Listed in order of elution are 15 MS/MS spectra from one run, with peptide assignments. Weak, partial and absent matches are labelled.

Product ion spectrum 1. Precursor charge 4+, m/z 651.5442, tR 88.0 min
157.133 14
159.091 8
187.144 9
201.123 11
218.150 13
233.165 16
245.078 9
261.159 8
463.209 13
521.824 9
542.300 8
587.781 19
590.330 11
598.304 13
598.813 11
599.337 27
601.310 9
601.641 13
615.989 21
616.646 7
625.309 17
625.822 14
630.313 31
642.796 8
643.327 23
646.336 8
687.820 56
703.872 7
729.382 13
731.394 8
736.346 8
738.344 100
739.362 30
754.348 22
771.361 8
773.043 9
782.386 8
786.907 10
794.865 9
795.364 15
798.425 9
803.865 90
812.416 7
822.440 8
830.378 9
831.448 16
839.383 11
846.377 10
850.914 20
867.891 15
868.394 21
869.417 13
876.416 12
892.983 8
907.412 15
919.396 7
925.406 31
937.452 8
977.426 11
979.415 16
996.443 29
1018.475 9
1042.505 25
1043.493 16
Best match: KYAFDENGAMTAEWSRDPEDAAK with an M+1 precursor (90%)
Monoisotopic mass: 2601.1442 Da | Protein: Argininosuccinate lyase (GPL26_29645, A0AA41FMU1) | Precursor neutral mass: 2602.148 Da (M+1 peak) | Order not fixed by the main ion series: K1-D5, A12-E13, W14-D17, P18-A21, A22-K23
Fragment assignments: imm W 159.091, y2-17 201.123, y2 218.150, int DE 245.078, b8^2+ 463.209, y10^2+ 587.781, b5 625.309, y6 630.313, y12^2+ 687.820, y13^2+ 738.344, b6 754.348, y14-18^2+ 794.865, y14-17^2+ 795.364, y14^2+ 803.865, y15-18^2+ 830.378, y15^2+ 839.383, y16^2+ 867.891, b7 868.394, b8-18 907.412, b8 925.406, b9-17 979.415, b9 996.443

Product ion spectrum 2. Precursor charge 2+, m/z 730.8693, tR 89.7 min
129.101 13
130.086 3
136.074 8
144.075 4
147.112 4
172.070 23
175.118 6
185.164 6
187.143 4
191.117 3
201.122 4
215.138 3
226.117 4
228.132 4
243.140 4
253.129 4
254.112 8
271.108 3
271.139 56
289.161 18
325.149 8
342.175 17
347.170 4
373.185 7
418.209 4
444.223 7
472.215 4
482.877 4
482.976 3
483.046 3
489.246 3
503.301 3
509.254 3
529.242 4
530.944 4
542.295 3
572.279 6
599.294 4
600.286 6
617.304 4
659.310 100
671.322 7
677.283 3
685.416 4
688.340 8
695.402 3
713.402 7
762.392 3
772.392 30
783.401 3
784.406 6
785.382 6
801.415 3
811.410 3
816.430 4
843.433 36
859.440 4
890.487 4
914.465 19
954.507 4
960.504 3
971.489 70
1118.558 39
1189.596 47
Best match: NGVAFGAALPGTDNR with an M+1 precursor (99%)
Monoisotopic mass: 1458.7215 Da | Protein: Putative dipeptidase (CLOSTASPAR_03658, C0D318) | Precursor neutral mass: 1459.724 Da (M+1 peak) | Order not fixed by the main ion series: N1-G2, P10-D13
Fragment assignments: a2 144.075, b2 172.070, y1 175.118, int GVA 228.132, b3-18 253.129, b3-17 254.112, b3 271.139, y2 289.161, b4-17 325.149, b4 342.175, int AFGA 347.170, b5-17 472.215, b5 489.246, b6-17 529.242, b7-18 599.294, b7 617.304, y6 659.310, b8-17 671.322, b8 688.340, y7 772.392, b9-17 784.406, b9 801.415, y8 843.433, y9 914.465, y10 971.489, y11 1118.558, y12 1189.596

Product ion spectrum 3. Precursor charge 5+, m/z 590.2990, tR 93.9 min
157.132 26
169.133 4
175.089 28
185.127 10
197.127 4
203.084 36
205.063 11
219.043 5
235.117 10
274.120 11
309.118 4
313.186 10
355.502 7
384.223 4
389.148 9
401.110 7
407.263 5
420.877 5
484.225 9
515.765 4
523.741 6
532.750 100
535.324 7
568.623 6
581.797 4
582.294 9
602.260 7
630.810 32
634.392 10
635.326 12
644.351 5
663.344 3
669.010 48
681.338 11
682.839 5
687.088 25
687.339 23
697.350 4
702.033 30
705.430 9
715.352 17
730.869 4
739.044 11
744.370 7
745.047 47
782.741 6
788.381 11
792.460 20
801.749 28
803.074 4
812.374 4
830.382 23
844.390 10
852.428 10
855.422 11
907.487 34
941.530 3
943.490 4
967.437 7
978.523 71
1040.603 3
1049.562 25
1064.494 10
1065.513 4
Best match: ALQAC[+58.0055]GLEVTSIKDVTPVPHN[+0.9840]GC[+58.0055]RPPK (90%)
Precursor neutral mass: 2946.459 Da
Fragment assignments: a2 157.132, int PV-28 169.133, b2 185.127, int PV 197.127, int C[+58.0055]G 219.043, int PH 235.117, b3 313.186, y9^3+ 355.502, b4 384.223, y11^3+ 420.877, y8^2+ 484.225, y9^2+ 532.750, y15^3+ 568.623, b6 602.260, y11^2+ 630.810, y17^3+ 635.326, y18^3+ 669.010, y12^2+ 681.338, y19^3+ 702.033, b7 715.352, y13^2+ 730.869, b14^2+ 744.370, b21^3+ 745.047, y21^3+ 782.741, y14^2+ 788.381, y22^3+ 801.749, y7 830.382, b8 844.390, y15^2+ 852.428, y23^3+ 855.422, y17-18^2+ 943.490, y8 967.437, y9 1064.494

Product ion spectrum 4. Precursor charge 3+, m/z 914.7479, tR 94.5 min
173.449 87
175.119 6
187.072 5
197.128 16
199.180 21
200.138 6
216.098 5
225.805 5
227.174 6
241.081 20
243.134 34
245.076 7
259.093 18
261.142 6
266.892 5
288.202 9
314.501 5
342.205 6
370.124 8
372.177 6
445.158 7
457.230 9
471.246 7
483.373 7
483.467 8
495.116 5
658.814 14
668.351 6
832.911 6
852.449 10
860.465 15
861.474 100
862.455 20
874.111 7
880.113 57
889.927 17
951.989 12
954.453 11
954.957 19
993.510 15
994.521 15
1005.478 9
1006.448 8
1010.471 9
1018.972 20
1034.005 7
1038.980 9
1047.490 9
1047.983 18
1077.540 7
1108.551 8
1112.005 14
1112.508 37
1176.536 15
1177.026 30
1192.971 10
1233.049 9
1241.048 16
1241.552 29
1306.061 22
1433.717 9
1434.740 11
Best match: LIDEVTKDLHQGEGQDEEGEEEEI with an M+1 precursor (90%)
Monoisotopic mass: 2740.2199 Da | Protein: Ribosome-binding factor A (rbfA, A0A3E2VDP2) | Precursor neutral mass: 2741.222 Da (M+1 peak) | Order not fixed by the main ion series: V5-D16, E23-I24
Fragment assignments: a2 199.180, b2 227.174, y2-18 243.134, y2 261.142, b3 342.205, y3-18 372.177, int EEGE 445.158, int IDEV 457.230, b4 471.246, b16^2+ 889.927, b17^2+ 954.453, b17^2+ isotope 954.957, b18-17^2+ 1010.471, b18^2+ 1018.972, b19-17^2+ 1038.980, b19^2+ 1047.490, b19^2+ isotope 1047.983, b20^2+ 1112.005, b20^2+ isotope 1112.508, b21^2+ 1176.536, b22^2+ 1241.048, b22^2+ isotope 1241.552, y23-17^2+ 1306.061

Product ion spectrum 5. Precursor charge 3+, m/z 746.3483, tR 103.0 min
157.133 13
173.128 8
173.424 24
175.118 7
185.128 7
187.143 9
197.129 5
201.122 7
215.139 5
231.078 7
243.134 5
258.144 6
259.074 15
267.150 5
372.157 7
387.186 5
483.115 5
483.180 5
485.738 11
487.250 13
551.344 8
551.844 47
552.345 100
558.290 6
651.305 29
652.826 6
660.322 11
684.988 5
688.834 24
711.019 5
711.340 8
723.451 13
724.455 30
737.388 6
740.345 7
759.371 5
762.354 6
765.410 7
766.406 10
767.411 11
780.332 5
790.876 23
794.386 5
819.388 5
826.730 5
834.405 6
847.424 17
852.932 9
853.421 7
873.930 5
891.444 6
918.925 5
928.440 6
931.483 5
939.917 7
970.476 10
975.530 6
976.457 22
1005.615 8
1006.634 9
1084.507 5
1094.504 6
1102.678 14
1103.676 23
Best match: N[+0.9840]GIPC[+58.0055]IGFGPGAEAQAHAPNEK (90%)
Protein: Peptidase M20 dimerisation domain-containing protein (CLOSTASPAR_03152, C0D1L4) | Precursor neutral mass: 2236.023 Da
Fragment assignments: a3 258.144, int IPC[+58.0055] 372.157, y4 487.250, y5 558.290, y13-18^2+ 651.305, y13^2+ 660.322, y14^2+ 688.834, parent-18^3+ 740.345, y15^2+ 762.354, y16^2+ 790.876, y17^2+ 847.424, y18-18^2+ 918.925, y19^2+ 976.457, y10 1094.504

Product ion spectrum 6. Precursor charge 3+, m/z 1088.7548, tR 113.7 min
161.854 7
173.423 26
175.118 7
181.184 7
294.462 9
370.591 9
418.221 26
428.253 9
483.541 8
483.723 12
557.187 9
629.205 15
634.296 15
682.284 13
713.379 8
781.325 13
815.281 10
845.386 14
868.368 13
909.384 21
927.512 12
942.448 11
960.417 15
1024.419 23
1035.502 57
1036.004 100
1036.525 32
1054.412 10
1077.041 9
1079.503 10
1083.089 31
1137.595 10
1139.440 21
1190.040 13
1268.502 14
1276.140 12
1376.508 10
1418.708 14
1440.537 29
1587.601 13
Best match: QTDDDAWKTC[+58.0055]QYYFGDEDDGAM[+15.9949]SEGWR with an M+1 precursor (90%)
Protein: Cell wall-binding repeat protein (CLOSTASPAR_06705, C0DBP8) | Precursor neutral mass: 3263.243 Da (M+1 peak)
Fragment assignments: y1 175.118, y3 418.221, b5-18 557.187, b6-17 629.205, y5 634.296, y6 781.325, b7-17 815.281, y8 909.384, b8 960.417, y9 1024.419, b17-17^2+ 1054.412, y10 1139.440, y11 1268.502, y13 1440.537, y14 1587.601

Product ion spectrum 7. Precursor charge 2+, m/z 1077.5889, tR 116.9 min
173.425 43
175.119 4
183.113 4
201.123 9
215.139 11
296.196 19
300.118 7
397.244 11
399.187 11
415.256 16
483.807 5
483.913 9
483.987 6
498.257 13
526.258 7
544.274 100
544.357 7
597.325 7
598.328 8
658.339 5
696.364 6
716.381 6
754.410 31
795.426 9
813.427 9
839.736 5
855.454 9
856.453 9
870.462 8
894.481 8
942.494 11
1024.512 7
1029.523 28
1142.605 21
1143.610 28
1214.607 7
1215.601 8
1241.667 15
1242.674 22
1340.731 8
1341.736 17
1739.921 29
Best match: VTITPSDVVVLSSTPIPGNEK with an M+1 precursor (99%)
Monoisotopic mass: 2152.1627 Da | Protein: Ribonuclease J (rnj, C0CX20) | Precursor neutral mass: 2153.163 Da (M+1 peak) | Order not fixed by the main ion series: V1-T2, I3-T4, P5-V8, P15-I16, P17-K21
Fragment assignments: b2-18 183.113, b2 201.123, int TI 215.139, b3-18 296.196, int PSD 300.118, b4-18 397.244, int PSDV 399.187, b4 415.256, int PSDVV 498.257, y5-18 526.258, y5 544.274, int PSDVVV 597.325, int PSDVVV isotope 598.328, b7-18 696.364, y7 754.410, b8-18 795.426, b8 813.427, y8 855.454, y8 isotope 856.453, b9-18 894.481, y9 942.494, y10 1029.523, y11 1142.605, y11 isotope 1143.610, y12 1241.667, y12 isotope 1242.674, y13 1340.731, y13 isotope 1341.736

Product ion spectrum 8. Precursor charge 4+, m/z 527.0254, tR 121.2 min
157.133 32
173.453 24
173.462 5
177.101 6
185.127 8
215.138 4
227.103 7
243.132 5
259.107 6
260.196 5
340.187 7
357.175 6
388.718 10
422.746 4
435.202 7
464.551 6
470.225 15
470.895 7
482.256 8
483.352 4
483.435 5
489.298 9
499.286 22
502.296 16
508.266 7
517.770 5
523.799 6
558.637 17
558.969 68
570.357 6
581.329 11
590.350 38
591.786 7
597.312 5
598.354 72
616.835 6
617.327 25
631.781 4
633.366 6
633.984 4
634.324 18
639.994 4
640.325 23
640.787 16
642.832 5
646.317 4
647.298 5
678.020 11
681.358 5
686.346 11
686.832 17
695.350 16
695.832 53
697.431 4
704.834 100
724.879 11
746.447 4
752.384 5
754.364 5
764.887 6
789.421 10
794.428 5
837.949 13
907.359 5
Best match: KIEQVVPEIIDSVDGLNAK with a calcium ion in place of two protons (+37.947 Da); the site is not settled (40%)
Precursor neutral mass: 2104.072 Da
Fragment assignments: int IE-28 215.138, int PE 227.103, int IE 243.132, int PEI 340.187, int EQV 357.175, b4-17 482.256, b4 499.286, y5 502.296, a5 570.357, b5-17 581.329, y11^2+ 591.786, b5 598.354, y6 617.327, b11-18^2+ 642.832, y12-18^2+ 647.298, b12-18^2+ 686.346, b12-17^2+ 686.832, b12^2+ 695.350, y13-18^2+ 695.832, y13^2+ 704.834, y14^2+ 754.364

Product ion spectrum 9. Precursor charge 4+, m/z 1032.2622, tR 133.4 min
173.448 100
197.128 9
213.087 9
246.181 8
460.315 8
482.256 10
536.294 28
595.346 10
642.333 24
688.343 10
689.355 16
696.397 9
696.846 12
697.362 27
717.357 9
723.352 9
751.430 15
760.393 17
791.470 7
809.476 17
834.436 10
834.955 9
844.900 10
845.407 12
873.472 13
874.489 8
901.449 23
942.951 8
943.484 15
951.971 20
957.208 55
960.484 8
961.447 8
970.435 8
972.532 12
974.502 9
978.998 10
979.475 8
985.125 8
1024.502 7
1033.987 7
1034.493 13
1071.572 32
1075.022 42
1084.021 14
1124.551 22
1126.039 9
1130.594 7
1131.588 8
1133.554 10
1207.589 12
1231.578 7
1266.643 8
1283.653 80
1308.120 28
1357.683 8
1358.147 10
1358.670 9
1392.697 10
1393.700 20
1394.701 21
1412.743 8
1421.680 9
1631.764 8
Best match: NGYTHVITDRLTEMGITYTVFSDVQPDPTLANAQTGAK with an M+1 precursor (90%)
Monoisotopic mass: 4124.0161 Da | Protein: Aldehyde-alcohol dehydrogenase (CLOSTASPAR_00305, C0CTK7) | Precursor neutral mass: 4125.020 Da (M+1 peak) | Order not fixed by the main ion series: N1-M14, Y18-T19, F21-D23, V24-Q25, P26-D27, P28-T29, N32-K38
Fragment assignments: int PD 213.087, y11^2+ 536.294, y13^2+ 642.333, y7 689.355, y14-18^2+ 697.362, y8 760.393, b15^2+ 844.900, b15^2+ isotope 845.407, y9 873.472, b16^2+ 901.449, b17-18^2+ 942.951, b17^2+ 951.971, b18-18^2+ 1024.502, y11 1071.572, b19-18^2+ 1075.022, b19^2+ 1084.021, b20-18^2+ 1124.551, b20^2+ 1133.554, y13-17 1266.643, y13 1283.653, b23^2+ 1308.120, y14-18 1393.700, y14-17 1394.701, b25^2+ 1421.680, b14 1631.764

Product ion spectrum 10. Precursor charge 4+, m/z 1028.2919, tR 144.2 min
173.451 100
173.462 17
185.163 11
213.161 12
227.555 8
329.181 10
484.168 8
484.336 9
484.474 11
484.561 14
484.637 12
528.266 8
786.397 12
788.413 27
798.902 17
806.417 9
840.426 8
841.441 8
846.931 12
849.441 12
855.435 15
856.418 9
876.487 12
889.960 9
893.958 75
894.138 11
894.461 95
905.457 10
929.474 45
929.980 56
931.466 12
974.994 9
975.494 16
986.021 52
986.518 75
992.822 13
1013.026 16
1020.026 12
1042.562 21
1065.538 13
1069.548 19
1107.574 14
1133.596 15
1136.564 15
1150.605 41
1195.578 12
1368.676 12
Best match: VLEENGVEENRVIDLVSQLIAPNPTLQTADKNAYTPR with an M+3 precursor (85%)
Monoisotopic mass: 4106.1284 Da | Protein: ATPase, AAA family (CLOSTASPAR_03184, C0D1P5) | Precursor neutral mass: 4109.138 Da (M+3 peak) | Order not fixed by the main ion series: V1-L2, E3-V12, I13-D14, V16-Q18, P22-N23, P24-Q27, T28-D30, K31-R37
Fragment assignments: a2 185.163, b2 213.161, int SQL 329.181, y14^2+ 788.413, b14^2+ 798.902, b15-17^2+ 846.931, y7 849.441, b15^2+ 855.435, y16^2+ 893.958, y16^2+ isotope 894.461, y17^2+ 929.474, y17^2+ isotope 929.980, y18^2+ 986.021, y18^2+ isotope 986.518, y19^2+ 1042.562, y10 1136.564, b12 1368.676

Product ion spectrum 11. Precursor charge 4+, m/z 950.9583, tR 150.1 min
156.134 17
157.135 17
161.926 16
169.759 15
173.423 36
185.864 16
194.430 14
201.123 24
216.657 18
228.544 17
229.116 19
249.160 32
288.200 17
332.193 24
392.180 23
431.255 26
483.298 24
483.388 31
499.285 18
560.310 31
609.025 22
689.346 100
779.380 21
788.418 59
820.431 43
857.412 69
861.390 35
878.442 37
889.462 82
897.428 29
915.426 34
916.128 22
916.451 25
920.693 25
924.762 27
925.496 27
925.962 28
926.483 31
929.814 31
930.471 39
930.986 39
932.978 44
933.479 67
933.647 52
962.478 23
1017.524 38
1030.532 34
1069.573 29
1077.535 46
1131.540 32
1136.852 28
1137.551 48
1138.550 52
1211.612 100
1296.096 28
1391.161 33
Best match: YLDPPLHEFVPTDPEDIKALADDMGMTVEEVNAK with an M+1 precursor (90%)
Monoisotopic mass: 3798.8008 Da | Protein: Pyruvate, phosphate dikinase (ppdK, A0ABV1DDD0) | Precursor neutral mass: 3799.804 Da (M+1 peak) | Order not fixed by the main ion series: Y1-D3, P4-V10, P11-D13, P14-M24, G25-M26, N32-K34
Fragment assignments: y2-17 201.123, a2 249.160, y3 332.193, b3 392.180, y4 431.255, y5 560.310, y6 689.346, y7 788.418, y8 889.462, y10 1077.535, b20-17^2+ 1137.551, y21^2+ 1138.550, b10 1211.612

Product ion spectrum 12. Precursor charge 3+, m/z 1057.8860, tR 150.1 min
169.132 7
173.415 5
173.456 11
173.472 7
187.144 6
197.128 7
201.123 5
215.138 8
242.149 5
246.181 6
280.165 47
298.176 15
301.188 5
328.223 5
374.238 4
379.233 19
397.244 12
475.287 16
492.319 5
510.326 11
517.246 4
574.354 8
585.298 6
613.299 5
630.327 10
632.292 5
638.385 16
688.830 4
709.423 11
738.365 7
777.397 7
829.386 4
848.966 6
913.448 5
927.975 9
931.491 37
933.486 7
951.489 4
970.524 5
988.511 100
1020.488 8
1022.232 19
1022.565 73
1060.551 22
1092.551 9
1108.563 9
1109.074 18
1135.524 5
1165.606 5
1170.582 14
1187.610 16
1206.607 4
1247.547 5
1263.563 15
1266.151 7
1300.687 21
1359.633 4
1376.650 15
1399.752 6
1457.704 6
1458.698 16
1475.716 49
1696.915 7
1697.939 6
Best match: VGMTQIFNEN[+0.9840]GALVPVTVLQAGPC[+58.0055]VVTQVK (85%)
Precursor neutral mass: 3170.636 Da
Fragment assignments: int VP-28 169.132, int VP 197.128, int VT 201.123, int QI 242.149, y2 246.181, int PVT-18 280.165, int PVT 298.176, y3 374.238, int VPVT 397.244, y4 475.287, int PVTVL 510.326, b5 517.246, y5 574.354, y11-18^2+ 585.298, b6-17 613.299, b6 630.327, int PVTVLQ 638.385, b7 777.397, y16^2+ 848.966, y8 931.491, y9 988.511, b9 1020.488, y11-17 1170.582, y11 1187.610, b12 1263.563, y12 1300.687, b13-17 1359.633, b13 1376.650, y13 1399.752, b14-18 1457.704, b14-17 1458.698, b14 1475.716, y16 1696.915

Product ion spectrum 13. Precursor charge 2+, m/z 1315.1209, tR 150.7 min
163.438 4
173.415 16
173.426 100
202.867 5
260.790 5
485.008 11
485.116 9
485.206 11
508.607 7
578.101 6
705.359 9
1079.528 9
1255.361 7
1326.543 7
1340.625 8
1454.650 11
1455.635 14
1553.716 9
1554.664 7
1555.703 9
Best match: GYAGLLEEEIVDMESTSVSDTINR with an M+1 precursor (60%)
Precursor neutral mass: 2628.227 Da (M+1 peak)
Fragment assignments: y6 705.359, y10 1079.528, y13 1454.650, y14 1553.716

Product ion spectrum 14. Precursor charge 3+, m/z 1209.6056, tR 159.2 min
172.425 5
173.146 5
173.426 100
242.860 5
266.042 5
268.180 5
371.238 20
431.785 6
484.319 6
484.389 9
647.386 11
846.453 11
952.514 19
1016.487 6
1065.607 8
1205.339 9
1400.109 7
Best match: QAAITALGDWGLQNIQNGTDDYSQLGTFYLPVR with an M+1 precursor (55%)
Precursor neutral mass: 3625.795 Da (M+1 peak)
Fragment assignments: y3 371.238, y4 484.319, y5 647.386, y8 952.514, y9 1065.607

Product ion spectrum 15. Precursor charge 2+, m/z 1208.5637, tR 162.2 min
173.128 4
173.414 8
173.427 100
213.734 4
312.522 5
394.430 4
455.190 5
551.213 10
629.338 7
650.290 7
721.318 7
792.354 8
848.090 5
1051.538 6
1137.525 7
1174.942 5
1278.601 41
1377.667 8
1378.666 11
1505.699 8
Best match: SIQDGDFFQVPEFLAAVENC[+58.0055]K with an M+1 precursor (90%)
Protein: 2,3-bisphosphoglycerate-independent phosphoglycerate mutase (gpmI, A0A3E2VEK9) | Precursor neutral mass: 2415.113 Da (M+1 peak)
Fragment assignments: a2 173.128, y4 551.213, y6 721.318, y7 792.354, b10 1137.525, y11 1278.601, y12 1377.667, y12 isotope 1378.666

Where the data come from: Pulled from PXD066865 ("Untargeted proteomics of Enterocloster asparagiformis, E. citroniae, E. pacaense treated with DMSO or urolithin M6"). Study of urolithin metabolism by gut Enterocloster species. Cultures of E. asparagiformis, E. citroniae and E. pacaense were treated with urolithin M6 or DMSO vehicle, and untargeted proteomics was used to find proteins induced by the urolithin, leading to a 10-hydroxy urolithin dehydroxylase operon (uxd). Conditions of this sample: material: cell lysate; treatment: vehicle (DMSO); time: 4 h. The digest was prepared with trypsin. Acquired on Orbitrap Fusion.